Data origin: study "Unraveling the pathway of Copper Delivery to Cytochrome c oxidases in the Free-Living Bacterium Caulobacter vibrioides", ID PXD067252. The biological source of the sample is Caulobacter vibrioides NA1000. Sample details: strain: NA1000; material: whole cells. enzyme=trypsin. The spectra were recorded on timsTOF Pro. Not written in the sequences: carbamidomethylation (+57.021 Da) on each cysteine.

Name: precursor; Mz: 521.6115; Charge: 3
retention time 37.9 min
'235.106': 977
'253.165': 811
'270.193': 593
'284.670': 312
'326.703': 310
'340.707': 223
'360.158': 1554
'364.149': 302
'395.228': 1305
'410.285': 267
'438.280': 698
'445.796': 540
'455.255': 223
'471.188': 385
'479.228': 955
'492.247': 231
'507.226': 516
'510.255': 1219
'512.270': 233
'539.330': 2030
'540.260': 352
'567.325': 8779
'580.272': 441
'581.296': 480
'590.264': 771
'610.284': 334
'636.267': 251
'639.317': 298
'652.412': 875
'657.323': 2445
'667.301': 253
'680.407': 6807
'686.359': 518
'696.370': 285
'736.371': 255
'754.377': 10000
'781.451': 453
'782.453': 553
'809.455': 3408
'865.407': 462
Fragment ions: 754.377 y6, 567.325 b5, 680.407 b6, 809.455 b7, 657.323 y5, 539.330 a5, 360.158 internal PFD, 395.228 y3, 510.255 y4, 652.412 a6, 253.165 b2-NH3, 438.280 b4, 270.193 b2, 507.226 internal PFDF, 865.407 y7-H2O, 781.451 a7, 364.149 internal DFT, 639.317 y5-H2O, 410.285 a4, 736.371 y6-H2O, 492.247 y4-H2O, 340.707 b6++
Putative peptide: IRPAELEPFDFTK
Match probability: 99%
Lower-ranked matches: none
Theoretical neutral mass: 1561.8140 Da
Precursor error: -0.9 ppm
Matched intensity: 84%
Cleavages seen: 8 of 12
Source protein: M61 glycyl aminopeptidase (CCNA_02622, A0A0H3CCL1)
Residues: 309-321
Organism: Caulobacter vibrioides
Neutral mass: 1561.813 Da
Order not shown by the fragments: I1-R2, P3-A4, F11-K13